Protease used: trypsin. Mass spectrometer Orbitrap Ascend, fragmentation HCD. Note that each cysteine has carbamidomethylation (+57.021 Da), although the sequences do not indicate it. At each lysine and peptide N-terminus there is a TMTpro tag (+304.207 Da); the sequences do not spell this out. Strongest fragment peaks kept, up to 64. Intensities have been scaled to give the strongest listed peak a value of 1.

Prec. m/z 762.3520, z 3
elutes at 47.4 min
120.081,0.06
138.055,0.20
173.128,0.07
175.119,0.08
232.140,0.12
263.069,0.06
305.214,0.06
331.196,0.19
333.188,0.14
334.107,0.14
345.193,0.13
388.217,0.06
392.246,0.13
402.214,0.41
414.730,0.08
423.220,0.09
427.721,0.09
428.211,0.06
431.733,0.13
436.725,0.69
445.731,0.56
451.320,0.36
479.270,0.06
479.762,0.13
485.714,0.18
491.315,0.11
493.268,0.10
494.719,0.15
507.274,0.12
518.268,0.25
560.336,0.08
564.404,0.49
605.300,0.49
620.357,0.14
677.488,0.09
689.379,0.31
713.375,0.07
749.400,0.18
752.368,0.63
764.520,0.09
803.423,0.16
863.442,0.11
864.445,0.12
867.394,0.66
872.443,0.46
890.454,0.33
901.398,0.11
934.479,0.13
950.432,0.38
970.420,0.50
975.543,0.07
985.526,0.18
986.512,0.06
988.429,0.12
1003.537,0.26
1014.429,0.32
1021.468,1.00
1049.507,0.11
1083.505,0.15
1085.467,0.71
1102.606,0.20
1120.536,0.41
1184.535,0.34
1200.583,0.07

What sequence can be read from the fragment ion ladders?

For precursor m/z 762.3520 and charge 3+: neutral mass 2284.034 Da.

The y ions, taken from the C-terminus, build up from water plus a proton (19.018):
y1 175.119: +156.101 = R
y2 232.140: +57.021 = G
y3 333.188: +101.048 = T
y5 518.268: +185.080 = a gap (could be A + N, or G + Q, in either order)
y6 605.300: +87.032 = S
y7 752.368: +147.068 = F
y8 867.394: +115.026 = D
y9 1014.429: +147.035 = M(+15.99)
y10 1085.467: +71.038 = A
y11 1184.535: +99.068 = V
How far from the last y ion to MH+? 1100.51 = a stretch that the mass alone does not identify

The b series is read from the N-terminus and starts from a proton (1.007):
b1 392.246: +391.239 = S with the terminal +304.21
b2 491.315: +99.069 = V
b(n) 901.398: +410.083 = a stretch that the mass alone does not identify
b(n) 988.429: +87.031 = S
b(n) 1200.583: +212.154 = a gap (could be L/I + V, in either order)

Joining the ladders at b 988.429 and y 1184.535: 113.08 = L/I

What the steps support is SV[gap 410.083]SLVAM[+15.9949]DFS[gap 185.080]TGR; they leave the rest open. Mass does not tell L from I, so L stands for either.

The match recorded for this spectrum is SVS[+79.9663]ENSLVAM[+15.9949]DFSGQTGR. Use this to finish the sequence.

The gap of 410.083 is S[+79.9663]EN, calculated 410.084.
The gap of 185.080 is GQ, calculated 185.080.
Whole peptide: calculated 2284.037 Da, measured 2284.034.

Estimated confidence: confident
Annotation: y1 (175.119), y2 (232.140), y3 (333.188), y5 (518.268), y6 (605.300), y7 (752.368), y8 (867.394), y9 (1014.429), y10 (1085.467), y11 (1184.535), b1 (392.246), b2 (491.315), b5 (901.398), b6 (988.429), b8 (1200.583), y9-CH4SO (950.432), y10-CH4SO (1021.468), y11-CH4SO (1120.536), b3-H3PO4 (560.336), b4-H3PO4 (689.379), b5-H3PO4 (803.423), b6-H3PO4 (890.454), b6-H2O (970.420), b7-H3PO4 (1003.537), b7-H2O (1083.505), b8-H3PO4 (1102.606), int(M[+15.9949]D) (263.069), int(AM[+15.9949]D) (334.107), Imm-F (120.081), tag ion (305.214)